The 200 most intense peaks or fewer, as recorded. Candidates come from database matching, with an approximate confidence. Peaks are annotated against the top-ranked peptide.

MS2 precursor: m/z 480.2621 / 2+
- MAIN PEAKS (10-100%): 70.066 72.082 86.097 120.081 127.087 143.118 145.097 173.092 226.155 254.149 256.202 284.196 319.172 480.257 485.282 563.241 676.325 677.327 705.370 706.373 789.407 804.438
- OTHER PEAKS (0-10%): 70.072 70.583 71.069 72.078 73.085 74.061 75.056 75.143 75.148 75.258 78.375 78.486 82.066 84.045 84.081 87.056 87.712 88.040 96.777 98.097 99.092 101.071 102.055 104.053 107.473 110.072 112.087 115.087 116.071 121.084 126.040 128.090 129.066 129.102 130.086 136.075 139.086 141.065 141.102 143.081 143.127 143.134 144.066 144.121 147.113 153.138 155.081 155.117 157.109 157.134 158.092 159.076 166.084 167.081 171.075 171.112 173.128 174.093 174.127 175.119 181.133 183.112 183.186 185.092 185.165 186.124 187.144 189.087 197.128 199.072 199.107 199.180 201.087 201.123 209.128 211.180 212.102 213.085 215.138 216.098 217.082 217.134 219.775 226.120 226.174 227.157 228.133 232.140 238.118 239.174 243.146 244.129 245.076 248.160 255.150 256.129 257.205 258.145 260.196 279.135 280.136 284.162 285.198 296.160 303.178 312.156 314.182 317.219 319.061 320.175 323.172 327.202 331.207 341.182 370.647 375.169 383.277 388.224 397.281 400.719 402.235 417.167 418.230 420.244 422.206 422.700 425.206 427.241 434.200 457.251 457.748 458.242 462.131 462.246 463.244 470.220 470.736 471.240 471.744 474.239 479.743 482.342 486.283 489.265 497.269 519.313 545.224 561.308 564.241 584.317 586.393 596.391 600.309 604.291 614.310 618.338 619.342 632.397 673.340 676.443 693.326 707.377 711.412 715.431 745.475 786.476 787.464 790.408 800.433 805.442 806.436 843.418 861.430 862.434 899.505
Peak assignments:
* 143.118 = a1
* 676.325 = y6
* 256.202 = a2
* 86.097 = Imm-L/I
* 789.407 = y7
* 677.327 = y6 isotope
* 319.172 = y3
* 480.257 = parent++
* 563.241 = y5
* 284.196 = b2
* 175.119 = y1
* 434.200 = y4
* 84.045 = Imm-E-H2O
* 102.055 = Imm-E
* 257.205 = a2 isotope
* 790.408 = y7 isotope
* 171.112 = b1
* 88.040 = Imm-D
* 564.241 = y5 isotope
* 112.087 = Imm-R-NH3
* 397.281 = b3
* 157.109 = y1-H2O
* 158.092 = y1-NH3
* 285.198 = b2 isotope
* 320.175 = y3 isotope
Match: (cam)-ILLEDGSR (high)
Mods: carbamidomethylation on the N-terminus
Molecular formula: C40H70N12O15
Monoisotopic mass: 958.5084 Da
Matched intensity: 32%
Observed mass: 958.510 Da
Stretches of unproven order: G6-S7

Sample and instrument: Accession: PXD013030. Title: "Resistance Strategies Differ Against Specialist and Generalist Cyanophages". Sample conditions: organism: Synechococcus; treatment: cyanophage infection. Enzymatic digestion was performed using trypsin. These are HCD spectra acquired on Q Exactive.